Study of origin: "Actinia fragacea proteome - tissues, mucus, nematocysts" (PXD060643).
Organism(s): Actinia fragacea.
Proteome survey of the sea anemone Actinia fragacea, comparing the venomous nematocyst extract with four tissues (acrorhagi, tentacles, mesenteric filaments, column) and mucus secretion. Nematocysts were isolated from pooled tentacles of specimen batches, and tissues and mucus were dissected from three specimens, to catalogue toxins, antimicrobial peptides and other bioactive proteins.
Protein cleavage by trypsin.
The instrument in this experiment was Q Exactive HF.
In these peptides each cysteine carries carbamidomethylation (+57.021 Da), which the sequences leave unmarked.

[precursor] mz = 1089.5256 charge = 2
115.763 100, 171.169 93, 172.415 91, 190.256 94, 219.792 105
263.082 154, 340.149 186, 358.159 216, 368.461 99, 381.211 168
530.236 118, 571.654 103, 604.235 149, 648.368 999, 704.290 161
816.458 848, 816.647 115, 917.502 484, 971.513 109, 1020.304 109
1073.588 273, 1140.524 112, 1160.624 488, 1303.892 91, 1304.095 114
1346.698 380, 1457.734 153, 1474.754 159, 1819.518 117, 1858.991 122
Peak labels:
381.211 → y3
648.368 → y6
816.458 → y8
917.502 → y9
1073.588 → y11
1160.624 → y12
1346.698 → y13
1474.754 → y14
358.159 → b3
704.290 → b7
1457.734 → y14-NH3
340.149 → b3-H2O
Rank 1: EVEMSGAQWSGVTPAPGIAYK
Match probability: 90%
Elemental formula: C97H148N24O31S
Error: -4.4 ppm
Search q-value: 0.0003
Protein match: Uncharacterized protein LOC116288165 isoform X1 (LOC116288165, A0A6P8HDY0)
Position in protein: 120-140
Precursor neutral mass: 2177.037 Da
Order not fixed by the main ion series: E1-E3, M4-A7, G11-V12, P14-A15, P16-I18, A19-K21